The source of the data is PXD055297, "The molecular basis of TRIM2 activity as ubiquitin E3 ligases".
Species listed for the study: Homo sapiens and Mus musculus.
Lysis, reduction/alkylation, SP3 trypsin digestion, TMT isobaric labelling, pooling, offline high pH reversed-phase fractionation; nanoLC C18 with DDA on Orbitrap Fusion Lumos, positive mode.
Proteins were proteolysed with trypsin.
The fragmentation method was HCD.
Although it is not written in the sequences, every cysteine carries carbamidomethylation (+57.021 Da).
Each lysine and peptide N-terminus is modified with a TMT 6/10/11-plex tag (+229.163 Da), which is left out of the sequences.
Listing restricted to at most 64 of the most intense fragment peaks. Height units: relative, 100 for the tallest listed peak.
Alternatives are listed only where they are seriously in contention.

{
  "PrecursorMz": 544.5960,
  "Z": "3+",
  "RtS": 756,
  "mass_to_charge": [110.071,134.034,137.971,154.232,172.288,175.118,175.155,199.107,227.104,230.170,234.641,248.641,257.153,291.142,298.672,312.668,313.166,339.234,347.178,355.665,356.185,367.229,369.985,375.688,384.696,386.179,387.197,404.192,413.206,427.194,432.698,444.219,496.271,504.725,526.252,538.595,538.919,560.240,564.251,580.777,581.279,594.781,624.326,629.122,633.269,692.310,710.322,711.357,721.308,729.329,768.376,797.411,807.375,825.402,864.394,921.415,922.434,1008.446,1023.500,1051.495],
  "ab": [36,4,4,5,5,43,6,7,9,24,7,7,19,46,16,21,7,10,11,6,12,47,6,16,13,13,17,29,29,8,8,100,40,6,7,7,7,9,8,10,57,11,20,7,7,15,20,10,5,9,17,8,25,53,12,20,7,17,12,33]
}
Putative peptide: HEQSGGPEHGPDR
Reliability: 99%
Modified residues: only the fixed ones | Elemental formula: C64[13C]4H103N22[15N]O24 | Theoretical neutral mass: 1630.7651 Da | Mass error: +0.7 ppm | Explained intensity: 88% | Bonds covered: 11 of 12 | Protein's organism: Mus musculus | Measured neutral mass: 1630.766 Da
Ions assigned:
- y1, 175.118
- y3, 387.197
- y4, 444.219
- y5, 581.279
- y5++, 291.142
- y6, 710.322
- y6++, 355.665
- y7, 807.375
- y7++, 404.192
- y8, 864.394
- y8++, 432.698
- y9, 921.415
- y10, 1008.446
- y10++, 504.725
- y12++, 633.269
- b1, 367.229
- b2, 496.271
- b2++, 248.641
- b3, 624.326
- b3++, 312.668
- b4, 711.357
- b4++, 356.185
- b5, 768.376
- b5++, 384.696
- b6, 825.402
- b6++, 413.206
- b8, 1051.495
- b8++, 526.252
- b9++, 594.781
- b12++, 729.329
- y4-NH3, 427.194
- y5-NH3, 564.251
- y6-H2O, 692.310
- y11-NH3++, 560.240
- b4-H2O++, 347.178
- b5-H2O++, 375.688
- a1, 339.234
- a6, 797.411
- a8, 1023.500
- precursor-H2O+++, 538.595
- precursor-NH3+++, 538.919
- internal PE-CO, 199.107
- internal PE, 227.104
- H immonium, 110.071
- whole tag, 230.170